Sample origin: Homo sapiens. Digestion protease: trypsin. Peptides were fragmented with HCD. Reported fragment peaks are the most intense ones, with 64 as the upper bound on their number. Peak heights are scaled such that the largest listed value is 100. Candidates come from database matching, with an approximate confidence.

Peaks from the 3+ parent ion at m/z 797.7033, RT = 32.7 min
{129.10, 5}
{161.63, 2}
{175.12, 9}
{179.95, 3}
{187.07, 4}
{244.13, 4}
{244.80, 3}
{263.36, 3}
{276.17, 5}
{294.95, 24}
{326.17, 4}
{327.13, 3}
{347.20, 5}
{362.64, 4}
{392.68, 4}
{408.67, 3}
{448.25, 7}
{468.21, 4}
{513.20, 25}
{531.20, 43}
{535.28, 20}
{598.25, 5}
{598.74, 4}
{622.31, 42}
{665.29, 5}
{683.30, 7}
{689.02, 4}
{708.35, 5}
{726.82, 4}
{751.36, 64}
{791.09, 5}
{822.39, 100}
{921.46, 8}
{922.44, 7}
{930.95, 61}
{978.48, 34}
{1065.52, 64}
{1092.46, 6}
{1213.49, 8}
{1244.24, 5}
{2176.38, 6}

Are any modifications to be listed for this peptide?
No.

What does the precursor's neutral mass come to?
Computed: 2390.088 Da. Method: (m/z − 1.00728) × 3.

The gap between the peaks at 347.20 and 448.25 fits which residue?
They sit 101.05 apart, and that matches threonine (T) (residue mass 101.05).

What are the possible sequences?
ADENTPPGSEGSAISGVAESSTATR
Match confidence: 0.99

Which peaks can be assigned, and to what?
mz,ion
175.12,y1
276.17,y2
347.20,y3
448.25,y4
535.28,y5
622.31,y6
751.36,y7
822.39,y8
921.46,y9
978.48,y10
1065.52,y11
930.95,y20(2+)
187.07,b2
531.20,b5
1213.49,b13
922.44,y20-NH3(2+)
513.20,b5-H2O
244.13,int(SGV)
468.21,int(PPGSE)